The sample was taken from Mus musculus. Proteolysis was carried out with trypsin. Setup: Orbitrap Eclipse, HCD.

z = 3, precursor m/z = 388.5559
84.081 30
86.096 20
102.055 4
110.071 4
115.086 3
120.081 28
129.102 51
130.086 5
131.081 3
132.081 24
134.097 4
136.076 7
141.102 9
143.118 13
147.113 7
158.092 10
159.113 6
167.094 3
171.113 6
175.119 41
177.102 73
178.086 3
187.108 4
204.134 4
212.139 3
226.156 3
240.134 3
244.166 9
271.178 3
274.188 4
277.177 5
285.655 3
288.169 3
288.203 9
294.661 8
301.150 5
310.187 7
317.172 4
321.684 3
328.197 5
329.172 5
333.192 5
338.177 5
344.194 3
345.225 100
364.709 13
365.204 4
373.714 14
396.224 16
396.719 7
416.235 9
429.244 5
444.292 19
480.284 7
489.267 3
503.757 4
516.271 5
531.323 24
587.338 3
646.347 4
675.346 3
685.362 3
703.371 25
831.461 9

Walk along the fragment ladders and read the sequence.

The precursor sits at m/z 388.5559 with charge 3+, so the neutral mass is 1162.646 Da.

y ladder, starting at 19.018 for water plus a proton, read from the C-terminus:
y1 175.119: +156.101 = R
y2 288.203: +113.084 = L/I
y3 345.225: +57.022 = G
y4 444.292: +99.067 = V
y5 531.323: +87.031 = S
y6 646.347: +115.024 = D
y7 703.371: +57.024 = G
y8 831.461: +128.090 = K
Interval from the last y ion to the full peptide (MH+): 332.19 = a stretch that the mass alone does not identify

Partial sequence: [332.19]KGDSVGLR. L = Leu or Ile.

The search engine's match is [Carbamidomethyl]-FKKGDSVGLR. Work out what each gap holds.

The gap of 332.19 is [Carbamidomethyl]-FK, calculated 332.185.
Calculated mass 1162.646 Da; observed 1162.646 Da.

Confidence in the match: 0.85
Labelled peaks:
345.225 y(3)
177.102 a(1)
175.119 y(1)
84.081 imm. K-NH3
120.081 imm. F
703.371 y(7)
531.323 y(5)
86.096 imm. L/I
444.292 y(4)
143.118 int. GL-CO
158.092 y(1)-NH3
288.203 y(2)
416.235 y(8)²⁺
831.461 y(8)
480.284 y(9)²⁺
171.113 int. GL
159.113 int. SV-CO
328.197 y(3)-NH3
429.244 int. KKGD
301.150 int. KGD
333.192 b(2)
646.347 y(6)
187.108 int. SV
317.172 b(5)²⁺
685.362 y(7)-H2O
271.178 y(2)-NH3